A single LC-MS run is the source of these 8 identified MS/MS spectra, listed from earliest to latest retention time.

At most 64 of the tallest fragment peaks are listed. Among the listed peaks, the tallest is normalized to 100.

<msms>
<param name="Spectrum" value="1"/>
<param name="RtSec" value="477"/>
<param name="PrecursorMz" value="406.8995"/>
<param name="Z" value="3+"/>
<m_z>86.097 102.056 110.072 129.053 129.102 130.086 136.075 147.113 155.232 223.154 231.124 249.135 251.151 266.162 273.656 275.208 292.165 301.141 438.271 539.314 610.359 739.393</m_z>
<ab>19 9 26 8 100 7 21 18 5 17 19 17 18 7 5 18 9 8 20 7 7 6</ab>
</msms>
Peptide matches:
#1 KHLTEATYKK, probability 0.99
Modifications: none; Share of listed intensity explained: 88%
Marked peaks: 86.097 imm(L/I); 102.056 imm(E); 110.072 imm(H); 129.102 y1-H2O; 130.086 y1-NH3; 136.075 imm(Y); 147.113 y1; 223.154 internal-HL-CO; 249.135 b2-NH3; 251.151 internal-HL; 266.162 b2; 275.208 y2; 292.165 internal-YK; 438.271 y3; 539.314 y4; 610.359 y5; 739.393 y6

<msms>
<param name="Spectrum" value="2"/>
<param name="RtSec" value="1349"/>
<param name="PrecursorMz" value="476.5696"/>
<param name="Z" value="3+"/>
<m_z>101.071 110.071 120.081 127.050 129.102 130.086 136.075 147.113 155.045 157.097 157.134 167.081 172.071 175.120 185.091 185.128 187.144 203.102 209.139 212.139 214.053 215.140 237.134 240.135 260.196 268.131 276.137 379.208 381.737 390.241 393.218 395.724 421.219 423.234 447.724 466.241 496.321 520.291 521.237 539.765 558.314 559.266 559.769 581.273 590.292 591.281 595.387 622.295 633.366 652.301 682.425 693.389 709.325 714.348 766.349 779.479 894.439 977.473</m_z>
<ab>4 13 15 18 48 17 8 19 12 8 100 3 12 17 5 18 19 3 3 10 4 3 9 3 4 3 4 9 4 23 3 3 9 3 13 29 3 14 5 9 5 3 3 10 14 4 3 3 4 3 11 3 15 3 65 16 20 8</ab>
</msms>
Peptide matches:
#1 AITTM[+15.9949]KGGADSGFR, probability 0.99
Modifications: oxidation on M5; Share of listed intensity explained: 55%
Marked peaks: 120.081 imm(F); 157.134 a2; 175.120 y1; 185.091 internal-TT-H2O; 185.128 b2; 187.144 internal-IT-CO; 203.102 internal-TT; 215.140 internal-IT; 276.137 internal-M[+15.9949]K; 379.208 y3; 447.724 y9++; 466.241 y4; 521.237 y10++; 581.273 y5; 590.292 y12-CH4SO++; 622.295 y12++; 652.301 y6; 709.325 y7; 714.348 p++; 766.349 y8; 894.439 y9; 977.473 y10-CH4SO

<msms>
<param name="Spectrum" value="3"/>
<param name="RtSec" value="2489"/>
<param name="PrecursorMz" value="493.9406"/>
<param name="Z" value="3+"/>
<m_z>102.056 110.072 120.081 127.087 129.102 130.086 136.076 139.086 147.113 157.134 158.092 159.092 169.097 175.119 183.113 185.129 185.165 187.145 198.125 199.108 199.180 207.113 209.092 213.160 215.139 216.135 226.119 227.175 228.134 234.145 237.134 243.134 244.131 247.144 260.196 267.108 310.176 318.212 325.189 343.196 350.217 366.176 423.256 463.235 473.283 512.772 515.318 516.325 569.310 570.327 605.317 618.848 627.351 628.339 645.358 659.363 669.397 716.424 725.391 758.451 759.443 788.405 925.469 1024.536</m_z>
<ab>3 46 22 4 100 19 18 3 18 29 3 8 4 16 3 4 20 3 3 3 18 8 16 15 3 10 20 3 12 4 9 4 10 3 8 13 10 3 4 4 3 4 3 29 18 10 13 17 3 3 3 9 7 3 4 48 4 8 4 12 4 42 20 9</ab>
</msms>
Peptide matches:
#1 DKVIVHEWGQLR, probability 0.99
Modifications: none; Share of listed intensity explained: 41%
Marked peaks: 102.056 imm(E); 110.072 imm(H); 158.092 y1-NH3; 159.092 imm(W); 175.119 y1; 216.135 a2; 226.119 b2-H2O; 244.131 b2; 325.189 b3-H2O; 343.196 b3; 350.217 internal-IVH; 366.176 internal-VHE; 463.235 y7++; 473.283 y4; 512.772 y8++; 569.310 y9++; 618.848 y10++; 659.363 y5; 788.405 y6; 925.469 y7; 1024.536 y8

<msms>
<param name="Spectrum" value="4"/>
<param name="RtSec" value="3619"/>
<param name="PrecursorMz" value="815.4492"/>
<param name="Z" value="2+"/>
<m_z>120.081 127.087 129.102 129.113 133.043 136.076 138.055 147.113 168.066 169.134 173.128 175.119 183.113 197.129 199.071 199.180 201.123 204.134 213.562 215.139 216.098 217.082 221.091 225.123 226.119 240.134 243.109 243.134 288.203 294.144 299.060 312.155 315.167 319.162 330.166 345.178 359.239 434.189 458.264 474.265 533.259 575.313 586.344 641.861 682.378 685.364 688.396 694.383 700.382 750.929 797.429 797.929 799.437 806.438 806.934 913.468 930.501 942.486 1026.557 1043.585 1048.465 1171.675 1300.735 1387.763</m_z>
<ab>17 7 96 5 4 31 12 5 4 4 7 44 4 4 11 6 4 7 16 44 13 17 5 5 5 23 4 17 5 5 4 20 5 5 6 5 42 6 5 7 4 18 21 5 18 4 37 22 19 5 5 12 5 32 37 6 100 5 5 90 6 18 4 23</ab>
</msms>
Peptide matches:
#1 ELSEKLNQLTDAIR, probability 0.90
Modifications: none; Share of listed intensity explained: 70%
Marked peaks: 129.113 imm(R); 173.128 internal-LS-CO; 175.119 y1; 183.113 internal-LS-H2O; 199.071 internal-SE-H2O; 201.123 internal-LS; 215.139 a2; 217.082 internal-SE; 225.123 b2-H2O; 243.109 internal-NQ; 243.134 b2; 288.203 y2; 312.155 b3-H2O; 330.166 b3; 345.178 internal-SEK; 359.239 y3; 458.264 internal-LSEK; 474.265 y4; 575.313 y5; 586.344 y10++; 641.861 y11-H2O++; 682.378 b6-H2O; 685.364 y12-H2O++; 688.396 y6; 694.383 y12++; 700.382 b6; 750.929 y13++; 799.437 y7-NH3; 806.438 p-H2O++; 806.934 p-NH3++; 913.468 y8-NH3; 930.501 y8; 942.486 b8; 1026.557 y9-NH3; 1043.585 y9; 1171.675 y10; 1300.735 y11; 1387.763 y12

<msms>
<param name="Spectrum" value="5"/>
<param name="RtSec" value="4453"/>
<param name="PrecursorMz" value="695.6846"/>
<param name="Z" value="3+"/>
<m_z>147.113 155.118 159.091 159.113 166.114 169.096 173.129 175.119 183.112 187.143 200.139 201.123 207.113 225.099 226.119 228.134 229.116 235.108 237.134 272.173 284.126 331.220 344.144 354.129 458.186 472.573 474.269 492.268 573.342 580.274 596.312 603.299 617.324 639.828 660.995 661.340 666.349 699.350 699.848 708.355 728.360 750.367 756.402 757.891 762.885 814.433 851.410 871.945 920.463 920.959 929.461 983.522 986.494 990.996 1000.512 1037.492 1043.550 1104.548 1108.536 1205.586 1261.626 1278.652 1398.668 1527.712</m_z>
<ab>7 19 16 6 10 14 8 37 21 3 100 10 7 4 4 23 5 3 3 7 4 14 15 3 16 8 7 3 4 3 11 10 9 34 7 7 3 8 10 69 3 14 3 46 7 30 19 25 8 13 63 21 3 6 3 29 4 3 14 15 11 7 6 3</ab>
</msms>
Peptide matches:
#1 NIDDIVHSMTSVAEIERR, probability 0.99
Modifications: none; Share of listed intensity explained: 65%
Marked peaks: 166.114 y2++; 175.119 y1; 200.139 a2; 201.123 internal-ID-CO; 225.099 internal-HS; 228.134 b2; 229.116 internal-ID; 237.134 internal-VH; 331.220 y2; 344.144 internal-IDD; 458.186 b4; 573.342 y4; 596.312 y10++; 639.828 y11++; 699.350 y12-H2O++; 699.848 y12-NH3++; 708.355 y12++; 756.402 y6-NH3; 757.891 y13++; 814.433 y14++; 871.945 y15++; 920.463 y16-H2O++; 920.959 y16-H2O++ M+1; 929.461 y16++; 1043.550 y9-NH3; 1261.626 y11-NH3; 1278.652 y11; 1398.668 y12-NH3
Probable co-eluting peptide: SVPAWTFNWQR (2+), giving 603.299 y4; 750.367 y5; 851.410 y6; 1037.492 y7; 1108.536 y8; 1205.586 y9

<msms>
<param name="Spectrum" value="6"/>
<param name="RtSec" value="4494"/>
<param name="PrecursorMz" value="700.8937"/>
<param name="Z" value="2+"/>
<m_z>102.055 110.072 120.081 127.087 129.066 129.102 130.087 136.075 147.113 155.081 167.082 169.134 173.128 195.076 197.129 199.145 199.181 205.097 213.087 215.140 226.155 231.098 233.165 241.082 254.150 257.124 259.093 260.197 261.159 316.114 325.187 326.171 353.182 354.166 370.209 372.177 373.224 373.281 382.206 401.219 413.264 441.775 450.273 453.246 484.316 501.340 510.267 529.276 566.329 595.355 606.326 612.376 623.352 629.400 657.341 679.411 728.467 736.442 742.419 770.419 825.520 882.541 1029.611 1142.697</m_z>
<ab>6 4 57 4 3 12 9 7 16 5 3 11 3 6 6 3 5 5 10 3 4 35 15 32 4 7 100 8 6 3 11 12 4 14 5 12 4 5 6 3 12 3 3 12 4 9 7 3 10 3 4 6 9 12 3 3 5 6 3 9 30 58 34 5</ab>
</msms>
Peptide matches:
#1 EEIFGPVQQIIK, probability 0.99
Modifications: none; Share of listed intensity explained: 83%
Marked peaks: 102.055 a1; 120.081 imm(F); 127.087 internal-GP-CO; 129.102 y1-H2O; 130.087 y1-NH3; 147.113 y1; 155.081 internal-GP; 169.134 internal-PV-CO; 197.129 internal-PV; 205.097 internal-FG; 231.098 a2; 233.165 internal-IF-CO; 241.082 b2-H2O; 254.150 internal-GPV; 257.124 internal-QQ; 259.093 b2; 260.197 y2; 261.159 internal-IF; 325.187 internal-PVQ; 354.166 b3-H2O; 370.209 internal-QQI; 372.177 b3; 373.281 y3; 382.206 internal-GPVQ; 401.219 internal-FGPV; 413.264 y7++; 441.775 y8++; 453.246 internal-PVQQ; 484.316 y4-NH3; 501.340 y4; 566.329 internal-PVQQI; 612.376 y5-NH3; 629.400 y5; 679.411 internal-PVQQII; 728.467 y6; 825.520 y7; 882.541 y8; 1029.611 y9; 1142.697 y10

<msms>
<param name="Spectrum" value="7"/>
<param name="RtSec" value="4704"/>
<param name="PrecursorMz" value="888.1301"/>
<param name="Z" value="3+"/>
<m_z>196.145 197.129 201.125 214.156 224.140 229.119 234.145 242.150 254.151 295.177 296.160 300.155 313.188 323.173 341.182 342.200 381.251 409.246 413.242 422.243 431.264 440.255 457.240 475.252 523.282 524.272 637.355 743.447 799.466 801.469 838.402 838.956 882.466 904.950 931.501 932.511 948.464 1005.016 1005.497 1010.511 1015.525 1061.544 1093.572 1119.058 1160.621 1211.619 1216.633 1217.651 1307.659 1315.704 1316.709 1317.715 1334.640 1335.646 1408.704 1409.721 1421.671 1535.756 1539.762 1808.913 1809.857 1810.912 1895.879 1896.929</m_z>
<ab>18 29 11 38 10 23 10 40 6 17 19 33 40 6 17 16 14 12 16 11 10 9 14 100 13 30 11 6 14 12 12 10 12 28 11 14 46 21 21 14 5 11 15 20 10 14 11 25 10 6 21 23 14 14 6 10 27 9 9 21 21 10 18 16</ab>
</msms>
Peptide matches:
#1 QLAIDLISPTAMTVDRVSFEPGSSK, probability 0.99
Modifications: none; Share of listed intensity explained: 58%
Marked peaks: 201.125 internal-IS; 214.156 a2; 224.140 b2-H2O; 229.119 internal-ID; 234.145 y2; 242.150 b2; 295.177 b3-H2O; 296.160 b3-NH3; 300.155 internal-AID; 313.188 b3; 409.246 b4-NH3; 413.242 internal-LAID; 457.240 y5-H2O; 475.252 y5; 523.282 b5-H2O; 524.272 b5-NH3; 637.355 b6-NH3; 838.402 y8; 882.466 p-NH3+++; 904.950 y17++; 948.464 y18++; 1005.016 y19++; 1061.544 y20++; 1093.572 y10; 1119.058 y21++; 1307.659 y12; 1408.704 y13; 1539.762 y14; 1808.913 y17; 1895.879 y18

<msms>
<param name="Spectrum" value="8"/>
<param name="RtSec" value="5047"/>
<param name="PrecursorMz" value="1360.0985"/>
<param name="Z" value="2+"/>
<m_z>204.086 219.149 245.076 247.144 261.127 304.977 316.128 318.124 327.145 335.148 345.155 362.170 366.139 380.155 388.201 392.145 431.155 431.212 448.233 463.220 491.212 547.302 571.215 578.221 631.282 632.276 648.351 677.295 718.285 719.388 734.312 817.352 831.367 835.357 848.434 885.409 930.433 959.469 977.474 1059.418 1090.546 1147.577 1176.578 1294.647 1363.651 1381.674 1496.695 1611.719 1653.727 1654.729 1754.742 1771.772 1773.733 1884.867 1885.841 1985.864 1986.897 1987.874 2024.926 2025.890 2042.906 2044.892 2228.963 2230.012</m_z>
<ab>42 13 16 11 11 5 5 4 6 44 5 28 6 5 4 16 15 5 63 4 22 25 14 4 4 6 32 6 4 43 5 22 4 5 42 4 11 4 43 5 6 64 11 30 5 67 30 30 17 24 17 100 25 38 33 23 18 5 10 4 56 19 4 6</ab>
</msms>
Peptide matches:
#1 VFDEWGTIC[+57.0215]DDSFGLEEATVIC[+57.0215]R, probability 0.99
Modifications: carbamidomethylation on C9 and carbamidomethylation on C22; Share of listed intensity explained: 78%
Marked peaks: 219.149 a2; 245.076 internal-DE; 247.144 b2; 316.128 internal-EW; 318.124 y2-NH3; 327.145 internal-WGT-H2O; 335.148 y2; 345.155 internal-WGT; 362.170 b3; 392.145 internal-FDE; 431.155 internal-DEW; 431.212 y3-NH3; 448.233 y3; 463.220 a4; 491.212 b4; 547.302 y4; 578.221 internal-FDEW; 648.351 y5; 677.295 b5; 719.388 y6; 734.312 b6; 817.352 b7-H2O; 835.357 b7; 848.434 y7; 930.433 b8-H2O; 959.469 y8-H2O; 977.474 y8; 1090.546 y9; 1147.577 y10; 1294.647 y11; 1363.651 y12-H2O; 1381.674 y12; 1496.695 y13; 1611.719 y14; 1754.742 y15-NH3; 1771.772 y15; 1884.867 y16; 1985.864 y17; 2024.926 y18-H2O; 2025.890 y18-NH3; 2042.906 y18; 2228.963 y19

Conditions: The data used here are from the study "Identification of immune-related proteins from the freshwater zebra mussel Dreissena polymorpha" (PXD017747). The sample under study is from Dreissena polymorpha. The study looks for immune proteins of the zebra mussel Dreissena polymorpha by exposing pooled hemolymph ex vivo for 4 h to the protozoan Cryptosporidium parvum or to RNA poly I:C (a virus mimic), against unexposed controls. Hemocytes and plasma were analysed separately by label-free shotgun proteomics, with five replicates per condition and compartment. Protease: trypsin. Spectra from Q Exactive HF.